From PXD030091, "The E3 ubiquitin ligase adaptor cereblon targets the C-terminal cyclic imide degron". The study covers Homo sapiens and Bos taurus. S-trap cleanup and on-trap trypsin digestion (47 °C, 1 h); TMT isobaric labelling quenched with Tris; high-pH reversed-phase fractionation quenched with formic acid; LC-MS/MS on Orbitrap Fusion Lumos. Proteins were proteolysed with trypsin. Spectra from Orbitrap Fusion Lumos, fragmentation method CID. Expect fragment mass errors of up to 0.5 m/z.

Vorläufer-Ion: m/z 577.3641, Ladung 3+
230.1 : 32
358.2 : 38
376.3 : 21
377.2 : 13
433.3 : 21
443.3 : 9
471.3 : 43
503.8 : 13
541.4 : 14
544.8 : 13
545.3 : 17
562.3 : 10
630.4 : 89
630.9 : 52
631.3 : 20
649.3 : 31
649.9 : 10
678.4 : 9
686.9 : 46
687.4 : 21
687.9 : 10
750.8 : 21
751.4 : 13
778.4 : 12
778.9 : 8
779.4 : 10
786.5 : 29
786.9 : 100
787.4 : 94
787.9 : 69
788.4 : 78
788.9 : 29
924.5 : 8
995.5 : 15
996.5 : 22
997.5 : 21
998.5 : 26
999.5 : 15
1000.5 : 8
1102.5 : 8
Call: (+229.16)-QLPGVK(+229.16)SEGK(+229.16)
Estimated probability: 99%
Next best: none found
PTMs: a TMT 6/10/11-plex tag on the N-terminus, a TMT 6/10/11-plex tag on K6 and a TMT 6/10/11-plex tag on K10
Formula: C69[13C]12H139N16[15N]3O21
Error: -0.1 ppm
From protein: Poly [ADP-ribose] polymerase 1 (PARP1, P09874)
Residues: 198-207
Organism: Homo sapiens
Residues whose order the peaks leave open: P3-V5
Peaks accounted for: 630.4 (y8++), 686.9 (y9++), 471.3 (b2+), 358.2 (b1+), 649.3 (y4+), 376.3 (y1+), 433.3 (y2+), 545.3 (y3-NH3+), 541.4 (b6++), 503.8 (y5++), 649.9 (b8++), 562.3 (y3+), 443.3 (a2+)